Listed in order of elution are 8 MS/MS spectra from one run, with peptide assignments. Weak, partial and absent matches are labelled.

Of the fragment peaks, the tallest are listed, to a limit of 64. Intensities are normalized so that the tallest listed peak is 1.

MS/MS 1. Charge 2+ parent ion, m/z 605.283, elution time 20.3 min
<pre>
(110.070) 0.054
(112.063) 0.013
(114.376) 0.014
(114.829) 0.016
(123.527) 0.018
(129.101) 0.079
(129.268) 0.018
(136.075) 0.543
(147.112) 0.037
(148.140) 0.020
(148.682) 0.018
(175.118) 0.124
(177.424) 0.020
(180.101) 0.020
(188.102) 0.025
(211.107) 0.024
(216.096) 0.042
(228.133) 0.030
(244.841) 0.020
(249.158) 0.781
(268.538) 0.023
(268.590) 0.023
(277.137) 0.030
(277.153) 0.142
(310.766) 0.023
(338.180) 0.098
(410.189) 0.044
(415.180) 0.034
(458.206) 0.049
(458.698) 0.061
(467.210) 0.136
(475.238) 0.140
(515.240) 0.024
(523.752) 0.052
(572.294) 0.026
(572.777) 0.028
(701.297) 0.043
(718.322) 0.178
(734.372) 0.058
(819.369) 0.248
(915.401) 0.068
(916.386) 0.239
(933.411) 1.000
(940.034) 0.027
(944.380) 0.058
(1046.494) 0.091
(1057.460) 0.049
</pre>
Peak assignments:
175.118	y(1)
338.180	y(2)
475.238	y(3)
718.322	y(5)
819.369	y(6)
410.189	y(6)²⁺
933.411	y(7)
467.210	y(7)²⁺
1046.494	y(8)
523.752	y(8)²⁺
277.153	b(2)
701.297	y(5)-NH3
915.401	y(7)-H2O
916.386	y(7)-NH3
458.698	y(7)-NH3²⁺
515.240	y(8)-NH3²⁺
249.158	a(2)
188.102	NT-CO internal
216.096	NT internal
228.133	IN internal
110.070	imm(H)
136.075	imm(Y)
Best hit: YINTNEHYR 99%

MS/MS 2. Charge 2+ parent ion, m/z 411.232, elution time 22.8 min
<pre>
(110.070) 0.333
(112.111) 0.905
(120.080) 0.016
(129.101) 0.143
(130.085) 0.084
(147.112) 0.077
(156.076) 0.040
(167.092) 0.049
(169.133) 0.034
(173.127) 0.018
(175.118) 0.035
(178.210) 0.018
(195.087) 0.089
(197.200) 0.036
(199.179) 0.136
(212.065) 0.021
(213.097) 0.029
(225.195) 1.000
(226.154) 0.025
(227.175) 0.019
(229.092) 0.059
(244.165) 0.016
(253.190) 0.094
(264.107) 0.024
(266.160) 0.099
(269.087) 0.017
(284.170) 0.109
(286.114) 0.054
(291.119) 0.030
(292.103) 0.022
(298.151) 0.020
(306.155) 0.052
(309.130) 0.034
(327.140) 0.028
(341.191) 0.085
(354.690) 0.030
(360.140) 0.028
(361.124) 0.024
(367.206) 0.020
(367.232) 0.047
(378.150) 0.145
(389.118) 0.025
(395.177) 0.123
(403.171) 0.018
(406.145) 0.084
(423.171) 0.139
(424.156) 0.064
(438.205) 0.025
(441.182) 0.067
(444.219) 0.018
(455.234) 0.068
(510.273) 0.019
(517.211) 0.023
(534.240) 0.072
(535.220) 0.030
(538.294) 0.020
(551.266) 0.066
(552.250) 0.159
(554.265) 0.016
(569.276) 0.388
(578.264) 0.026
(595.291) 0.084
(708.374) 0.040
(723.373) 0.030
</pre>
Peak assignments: no assignments
Best hit: unassigned

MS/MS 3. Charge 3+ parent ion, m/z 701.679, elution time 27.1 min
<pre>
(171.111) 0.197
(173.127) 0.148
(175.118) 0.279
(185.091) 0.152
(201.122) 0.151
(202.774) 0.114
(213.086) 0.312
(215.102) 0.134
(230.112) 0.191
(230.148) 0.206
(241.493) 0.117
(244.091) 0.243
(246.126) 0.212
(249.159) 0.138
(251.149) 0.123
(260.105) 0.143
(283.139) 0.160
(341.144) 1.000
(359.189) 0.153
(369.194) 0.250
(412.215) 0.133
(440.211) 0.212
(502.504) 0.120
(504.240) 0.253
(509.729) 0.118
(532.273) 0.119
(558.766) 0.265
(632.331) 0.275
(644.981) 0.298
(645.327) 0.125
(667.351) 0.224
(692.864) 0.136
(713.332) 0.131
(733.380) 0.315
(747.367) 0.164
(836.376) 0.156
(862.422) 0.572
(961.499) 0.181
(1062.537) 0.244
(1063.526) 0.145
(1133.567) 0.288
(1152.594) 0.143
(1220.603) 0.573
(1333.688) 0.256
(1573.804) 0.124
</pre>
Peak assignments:
504.240	y(5)
632.331	y(6)
733.380	y(7)
862.422	y(8)
961.499	y(9)
1062.537	y(10)
1133.567	y(11)
1220.603	y(12)
1333.688	y(13)
667.351	y(13)²⁺
747.367	y(14)²⁺
644.981	y(18)³⁺
171.111	b(2)
201.122	y(2)-NH3
341.144	PDQ internal
359.189	ETK internal
440.211	PDQV internal
Best hit: VAPDQVC(cam)ISATVETKGN(deam)NAK 55%; else VAPDQVC(cam)ISATVETKGNN(deam)AK 40%

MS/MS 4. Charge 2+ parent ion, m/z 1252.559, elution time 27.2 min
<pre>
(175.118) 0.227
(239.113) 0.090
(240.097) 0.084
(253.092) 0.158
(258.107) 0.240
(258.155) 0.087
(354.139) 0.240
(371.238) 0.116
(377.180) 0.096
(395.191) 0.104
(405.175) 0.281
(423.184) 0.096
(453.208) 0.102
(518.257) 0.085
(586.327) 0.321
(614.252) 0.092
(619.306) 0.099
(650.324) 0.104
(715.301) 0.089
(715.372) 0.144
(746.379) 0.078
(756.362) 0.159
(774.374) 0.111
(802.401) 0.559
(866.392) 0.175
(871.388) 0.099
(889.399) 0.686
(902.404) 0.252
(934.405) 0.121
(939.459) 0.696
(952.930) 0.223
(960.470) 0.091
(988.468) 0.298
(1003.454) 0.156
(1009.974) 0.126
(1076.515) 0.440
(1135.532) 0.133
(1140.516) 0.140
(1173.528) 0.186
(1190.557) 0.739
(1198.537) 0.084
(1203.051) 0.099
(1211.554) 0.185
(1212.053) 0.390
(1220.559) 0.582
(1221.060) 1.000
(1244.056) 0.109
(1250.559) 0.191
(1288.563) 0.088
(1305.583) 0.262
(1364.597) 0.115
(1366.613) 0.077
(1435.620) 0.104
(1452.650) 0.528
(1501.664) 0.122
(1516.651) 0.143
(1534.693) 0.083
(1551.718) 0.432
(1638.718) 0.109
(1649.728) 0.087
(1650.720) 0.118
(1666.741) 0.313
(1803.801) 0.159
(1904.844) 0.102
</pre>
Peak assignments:
175.118	y(1)
650.324	y(5)
866.392	y(7)
1003.454	y(8)
1140.516	y(9)
1516.651	y(12)
934.405	y(15)²⁺
423.184	b(4)
774.374	b(7)
889.399	b(8)
988.468	b(9)
1135.532	b(10)
1250.559	b(11)
1364.597	b(12)
1501.664	b(13)
1638.718	b(14)
258.155	y(2)-CH4SO
371.238	y(3)-CH4SO
586.327	y(5)-CH4SO
715.372	y(6)-CH4SO
802.401	y(7)-CH4SO
939.459	y(8)-CH4SO
1076.515	y(9)-CH4SO
1190.557	y(10)-CH4SO
1305.583	y(11)-CH4SO
1452.650	y(12)-CH4SO
1551.718	y(13)-CH4SO
1666.741	y(14)-CH4SO
1803.801	y(15)-CH4SO
902.404	y(15)-CH4SO²⁺
1904.844	y(16)-CH4SO
258.107	b(3)-H2O
405.175	b(4)-H2O
518.257	b(5)-H2O
619.306	b(6)-H2O
756.362	b(7)-H2O
871.388	b(8)-H2O
395.191	a(4)
746.379	a(7)
960.470	a(9)
1220.559	precursor-CH4SO²⁺
1244.056	precursor-NH3²⁺
354.139	THD internal
453.208	THDV internal
1221.060	precursor-CH4SO²⁺ iso1
Best hit: TSSFLTHDVFN(deam)NHHSESQLM(ox)R 80%; else TSSFLTHDVFNN(deam)HHSESQLM(ox)R 15%

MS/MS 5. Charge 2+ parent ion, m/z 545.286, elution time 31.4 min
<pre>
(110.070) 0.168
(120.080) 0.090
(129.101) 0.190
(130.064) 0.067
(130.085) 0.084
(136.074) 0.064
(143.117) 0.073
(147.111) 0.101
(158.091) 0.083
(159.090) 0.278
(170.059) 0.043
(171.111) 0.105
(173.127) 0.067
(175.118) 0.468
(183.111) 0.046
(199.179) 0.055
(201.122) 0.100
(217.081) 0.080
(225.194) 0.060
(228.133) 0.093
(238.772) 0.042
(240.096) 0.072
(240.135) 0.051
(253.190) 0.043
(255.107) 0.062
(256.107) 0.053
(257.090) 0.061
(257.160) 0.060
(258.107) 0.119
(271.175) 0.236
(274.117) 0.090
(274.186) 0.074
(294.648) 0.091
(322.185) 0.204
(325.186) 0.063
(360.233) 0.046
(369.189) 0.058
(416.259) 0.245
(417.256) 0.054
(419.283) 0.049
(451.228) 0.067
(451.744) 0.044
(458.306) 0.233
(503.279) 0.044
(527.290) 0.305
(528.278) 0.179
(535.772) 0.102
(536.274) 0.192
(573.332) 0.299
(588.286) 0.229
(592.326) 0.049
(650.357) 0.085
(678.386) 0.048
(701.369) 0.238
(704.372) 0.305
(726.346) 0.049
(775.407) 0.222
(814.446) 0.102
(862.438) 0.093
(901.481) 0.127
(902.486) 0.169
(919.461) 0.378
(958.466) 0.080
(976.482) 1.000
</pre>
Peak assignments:
274.186	y(2)
458.306	y(4)
573.332	y(5)
704.372	y(6)
775.407	y(7)
862.438	y(8)
919.461	y(9)
976.482	y(10)
171.111	b(2)
228.133	b(3)
257.160	y(2)-NH3
451.228	y(9)-H2O²⁺
958.466	y(10)-H2O
143.117	a(2)
Best hit: IGGSAMDAIAR(me2) 30%; else another sequence or form 70%

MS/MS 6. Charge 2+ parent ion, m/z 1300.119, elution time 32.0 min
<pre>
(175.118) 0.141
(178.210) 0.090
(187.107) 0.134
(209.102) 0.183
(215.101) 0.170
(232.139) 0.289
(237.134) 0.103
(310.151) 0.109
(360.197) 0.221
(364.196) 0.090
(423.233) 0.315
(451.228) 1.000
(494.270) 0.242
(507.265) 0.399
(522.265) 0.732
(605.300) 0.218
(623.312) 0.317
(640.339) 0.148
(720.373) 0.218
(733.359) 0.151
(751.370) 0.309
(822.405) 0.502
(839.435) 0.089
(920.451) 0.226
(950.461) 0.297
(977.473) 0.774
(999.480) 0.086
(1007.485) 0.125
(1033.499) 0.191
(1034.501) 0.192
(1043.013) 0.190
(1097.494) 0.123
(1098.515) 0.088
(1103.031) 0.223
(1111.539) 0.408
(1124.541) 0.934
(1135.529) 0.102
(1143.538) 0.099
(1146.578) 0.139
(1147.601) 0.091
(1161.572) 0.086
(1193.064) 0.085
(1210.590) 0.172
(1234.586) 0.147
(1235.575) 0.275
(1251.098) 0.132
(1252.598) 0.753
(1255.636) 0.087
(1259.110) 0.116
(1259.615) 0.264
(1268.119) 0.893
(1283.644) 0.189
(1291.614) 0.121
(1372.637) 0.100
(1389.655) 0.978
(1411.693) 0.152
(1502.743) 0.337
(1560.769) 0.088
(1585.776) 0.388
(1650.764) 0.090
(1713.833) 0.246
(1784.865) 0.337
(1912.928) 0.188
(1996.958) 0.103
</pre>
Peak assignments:
175.118	y(1)
232.139	y(2)
360.197	y(3)
507.265	y(4)
720.373	y(6)
920.451	y(8)
977.473	y(9)
1124.541	y(10)
1252.598	y(11)
1389.655	y(12)
1502.743	y(13)
1143.538	y(20)²⁺
1193.064	y(21)²⁺
215.101	b(2)
451.228	b(4)
522.265	b(5)
623.312	b(6)
751.370	b(7)
822.405	b(8)
950.461	b(9)
1097.494	b(10)
1210.590	b(11)
1234.586	y(11)-H2O
1235.575	y(11)-NH3
1372.637	y(12)-NH3
1585.776	y(14)-CH4SO
1713.833	y(15)-CH4SO
1784.865	y(16)-CH4SO
1912.928	y(17)-CH4SO
1111.539	y(20)-CH4SO²⁺
605.300	b(6)-H2O
733.359	b(7)-H2O
1033.499	b(10)-CH4SO
1146.578	b(11)-CH4SO
1283.644	b(12)-CH4SO
1411.693	b(13)-CH4SO
187.107	a(2)
423.233	a(4)
494.270	a(5)
1268.119	precursor-CH4SO²⁺
1291.614	precursor-NH3²⁺
209.102	HA internal
237.134	VH internal
310.151	HAT internal
1034.501	b(10)-CH4SO iso1
Best hit: DVVHATQAQM(ox)LHQFGGE(me)NVFQGR 90%

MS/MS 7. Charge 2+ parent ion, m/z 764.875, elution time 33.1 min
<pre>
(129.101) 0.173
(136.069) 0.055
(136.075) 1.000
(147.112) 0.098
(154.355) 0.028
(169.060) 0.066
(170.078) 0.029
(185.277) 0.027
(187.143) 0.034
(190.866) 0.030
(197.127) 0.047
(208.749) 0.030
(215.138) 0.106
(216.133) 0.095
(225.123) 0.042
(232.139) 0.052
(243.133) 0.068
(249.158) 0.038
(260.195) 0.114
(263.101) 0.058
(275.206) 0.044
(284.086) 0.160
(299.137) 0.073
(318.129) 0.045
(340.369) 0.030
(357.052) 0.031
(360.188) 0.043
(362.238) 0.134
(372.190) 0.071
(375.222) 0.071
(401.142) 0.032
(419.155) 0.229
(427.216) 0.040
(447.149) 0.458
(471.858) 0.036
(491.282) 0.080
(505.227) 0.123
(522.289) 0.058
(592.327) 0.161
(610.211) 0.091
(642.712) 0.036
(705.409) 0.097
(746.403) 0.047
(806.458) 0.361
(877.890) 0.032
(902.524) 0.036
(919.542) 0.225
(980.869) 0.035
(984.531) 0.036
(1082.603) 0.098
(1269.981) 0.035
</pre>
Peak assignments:
147.112	y(1)
275.206	y(2)
362.238	y(3)
491.282	y(4)
592.327	y(5)
705.409	y(6)
806.458	y(7)
919.542	y(8)
1082.603	y(9)
169.060	b(2)
284.086	b(3)
447.149	b(4)
610.211	b(5)
129.101	y(1)-H2O
419.155	a(4)
187.143	IT-CO internal
197.127	IT-H2O internal
215.138	IT internal
216.133	SK internal
318.129	TES internal
136.075	imm(Y)
Best hit: AD(-h2o)DYYITITESKK 85%; else another sequence or form 15%

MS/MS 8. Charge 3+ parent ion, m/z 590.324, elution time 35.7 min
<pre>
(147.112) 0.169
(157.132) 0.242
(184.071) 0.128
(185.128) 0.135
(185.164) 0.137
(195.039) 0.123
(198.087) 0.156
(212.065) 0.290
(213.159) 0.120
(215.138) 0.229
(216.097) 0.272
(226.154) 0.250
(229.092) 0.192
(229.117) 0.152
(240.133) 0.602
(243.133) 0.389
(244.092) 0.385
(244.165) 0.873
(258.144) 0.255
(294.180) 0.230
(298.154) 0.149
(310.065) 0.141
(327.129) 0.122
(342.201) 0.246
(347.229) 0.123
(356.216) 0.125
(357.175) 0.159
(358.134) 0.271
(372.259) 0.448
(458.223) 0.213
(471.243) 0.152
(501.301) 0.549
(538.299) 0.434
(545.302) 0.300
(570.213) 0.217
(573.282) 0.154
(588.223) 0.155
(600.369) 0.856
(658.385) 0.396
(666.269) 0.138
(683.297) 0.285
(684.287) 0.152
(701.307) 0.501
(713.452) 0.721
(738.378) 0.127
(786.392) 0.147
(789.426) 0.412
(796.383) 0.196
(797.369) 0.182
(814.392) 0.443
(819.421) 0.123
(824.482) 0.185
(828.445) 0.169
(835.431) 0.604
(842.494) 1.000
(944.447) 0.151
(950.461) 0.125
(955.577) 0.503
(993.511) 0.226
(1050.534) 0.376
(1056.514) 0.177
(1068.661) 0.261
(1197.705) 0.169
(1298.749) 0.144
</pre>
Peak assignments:
147.112	y(1)
244.165	y(2)
372.259	y(3)
501.301	y(4)
600.369	y(5)
713.452	y(6)
842.494	y(7)
955.577	y(8)
1068.661	y(9)
1197.705	y(10)
1298.749	y(11)
828.445	y(14)²⁺
229.117	b(2)
357.175	b(3)
701.307	b(6)
814.392	b(7)
1056.514	b(9)
226.154	y(2)-H2O
824.482	y(7)-H2O
683.297	b(6)-H2O
684.287	b(6)-NH3
796.383	b(7)-H2O
797.369	b(7)-NH3
786.392	a(7)
185.164	LV-CO internal
198.087	NT-H2O internal
213.159	LV internal
215.138	EI-CO internal
216.097	NT internal
240.133	EK-H2O internal
243.133	EI internal
244.092	N(deam)Q internal
258.144	EK internal
342.201	ELV internal
356.216	EII internal
358.134	N(deam)QN internal
458.223	NTEI internal
471.243	ELVE internal
Best hit: LN(deam)QNTEIIELVEKPK 99%

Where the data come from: Sample: Flavobacterium johnsoniae UW101. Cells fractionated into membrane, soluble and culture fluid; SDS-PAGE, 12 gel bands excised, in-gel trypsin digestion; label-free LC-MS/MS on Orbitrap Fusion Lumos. The sample: strain: UW101; material: soluble fraction; extract: SDS-PAGE gel bands, trypsin digest. The proteins underwent trypsin digestion. Instrument used: Orbitrap Fusion Lumos.